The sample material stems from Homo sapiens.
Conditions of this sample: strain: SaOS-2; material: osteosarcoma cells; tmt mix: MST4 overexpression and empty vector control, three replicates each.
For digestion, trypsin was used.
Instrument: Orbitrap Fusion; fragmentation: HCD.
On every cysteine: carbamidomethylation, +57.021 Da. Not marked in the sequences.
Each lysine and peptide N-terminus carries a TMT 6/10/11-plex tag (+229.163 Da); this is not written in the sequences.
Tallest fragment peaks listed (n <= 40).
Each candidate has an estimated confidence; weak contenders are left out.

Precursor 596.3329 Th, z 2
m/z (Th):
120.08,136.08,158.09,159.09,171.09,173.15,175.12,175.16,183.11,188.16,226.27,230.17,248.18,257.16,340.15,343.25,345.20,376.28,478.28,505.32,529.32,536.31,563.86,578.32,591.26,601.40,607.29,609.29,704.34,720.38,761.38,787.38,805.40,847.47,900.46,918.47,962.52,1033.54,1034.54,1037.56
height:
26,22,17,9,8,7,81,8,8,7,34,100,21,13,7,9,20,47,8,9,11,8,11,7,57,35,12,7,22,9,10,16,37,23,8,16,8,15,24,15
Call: DMDITLVR (99%)
Modified residues: only the fixed ones | Precursor error: -1.6 ppm | Matched intensity: 55% | Backbone bonds with an ion: 6 of 7 | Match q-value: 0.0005 | Protein's organism: Homo sapiens | Residues the ladder does not order: M2-D3
Peak annotations: 175.12 -> y1 | 601.40 -> y5 | 847.47 -> y7 | 345.20 -> b1 | 591.26 -> b3 | 704.34 -> b4 | 805.40 -> b5 | 918.47 -> b6 | 158.09 -> y1-NH3 | 257.16 -> y2-NH3 | 787.38 -> b5-H2O | 900.46 -> b6-H2O | 230.17 -> tag ion